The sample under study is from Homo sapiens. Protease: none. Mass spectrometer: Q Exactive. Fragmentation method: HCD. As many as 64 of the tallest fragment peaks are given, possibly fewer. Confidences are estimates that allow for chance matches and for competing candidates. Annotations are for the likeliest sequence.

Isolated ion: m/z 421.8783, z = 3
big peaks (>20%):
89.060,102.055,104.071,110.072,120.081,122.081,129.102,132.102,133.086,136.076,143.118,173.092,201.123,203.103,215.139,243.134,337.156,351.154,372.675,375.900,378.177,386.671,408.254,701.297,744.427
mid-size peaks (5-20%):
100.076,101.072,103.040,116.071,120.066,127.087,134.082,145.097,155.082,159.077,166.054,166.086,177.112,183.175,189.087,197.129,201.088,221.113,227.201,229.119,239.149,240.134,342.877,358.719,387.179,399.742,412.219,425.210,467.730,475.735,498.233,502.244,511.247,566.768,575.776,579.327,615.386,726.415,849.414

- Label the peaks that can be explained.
  102.055: y1-H2O
110.072: imm(H)
120.066: y1
120.081: imm(F)
203.103: y2-H2O
215.139: a2
221.113: y2
243.134: b2
425.210: y7(2+)
475.735: y8(2+)
502.244: b5
511.247: y9(2+)
566.768: y10-H2O(2+)
575.776: y10(2+)
849.414: y7

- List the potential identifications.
  LEATSEHFKTT
Certainty: very strong, 99%

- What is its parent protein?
  Vesicle-associated membrane protein 8 (VAMP8, Q9BV40), residues 51 to 61.